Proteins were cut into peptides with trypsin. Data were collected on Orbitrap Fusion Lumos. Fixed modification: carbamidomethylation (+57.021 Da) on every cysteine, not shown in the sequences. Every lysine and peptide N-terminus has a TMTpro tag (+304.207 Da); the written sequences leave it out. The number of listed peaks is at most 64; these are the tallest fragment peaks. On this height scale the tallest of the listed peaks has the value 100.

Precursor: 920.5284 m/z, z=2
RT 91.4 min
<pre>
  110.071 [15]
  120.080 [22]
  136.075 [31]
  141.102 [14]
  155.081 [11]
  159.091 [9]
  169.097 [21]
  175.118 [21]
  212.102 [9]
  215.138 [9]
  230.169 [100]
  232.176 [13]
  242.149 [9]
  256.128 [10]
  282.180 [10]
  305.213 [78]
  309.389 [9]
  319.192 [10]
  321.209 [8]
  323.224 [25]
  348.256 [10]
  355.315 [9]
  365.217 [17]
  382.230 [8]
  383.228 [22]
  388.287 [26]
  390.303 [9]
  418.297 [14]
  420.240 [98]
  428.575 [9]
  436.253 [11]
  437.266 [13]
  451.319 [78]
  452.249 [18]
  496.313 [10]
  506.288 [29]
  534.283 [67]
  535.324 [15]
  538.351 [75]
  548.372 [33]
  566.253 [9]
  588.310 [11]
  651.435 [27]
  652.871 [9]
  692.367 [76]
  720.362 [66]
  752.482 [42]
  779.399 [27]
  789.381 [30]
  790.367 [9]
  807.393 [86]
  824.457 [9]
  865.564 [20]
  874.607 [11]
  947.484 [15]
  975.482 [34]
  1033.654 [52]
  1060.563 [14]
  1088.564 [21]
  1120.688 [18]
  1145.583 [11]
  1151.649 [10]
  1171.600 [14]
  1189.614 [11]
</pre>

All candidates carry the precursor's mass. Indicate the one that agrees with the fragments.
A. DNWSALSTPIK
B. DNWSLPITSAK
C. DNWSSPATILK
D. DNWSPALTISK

The peptide is DNWSPALTISK (D). Tally of matched b and y ions: 7 for A, 7 for B, 7 for C and 14 for D.

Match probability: 0.99
Peak assignments:
141.102 → int PA-CO
159.091 → W immonium
169.097 → int PA
215.138 → int LT
256.128 → int SPA
282.180 → int PAL
305.213 → whole tag
383.228 → int PALT
420.240 → b1
451.319 → y1
496.313 → int PALTI
506.288 → a2
534.283 → b2
538.351 → y2
651.435 → y3
692.367 → a3
720.362 → b3
752.482 → y4
779.399 → a4
789.381 → b4-H2O
790.367 → b4-NH3
807.393 → b4
865.564 → y5
947.484 → a6
975.482 → b6
1033.654 → y7
1088.564 → b7
1120.688 → y8
1171.600 → b8-H2O
1189.614 → b8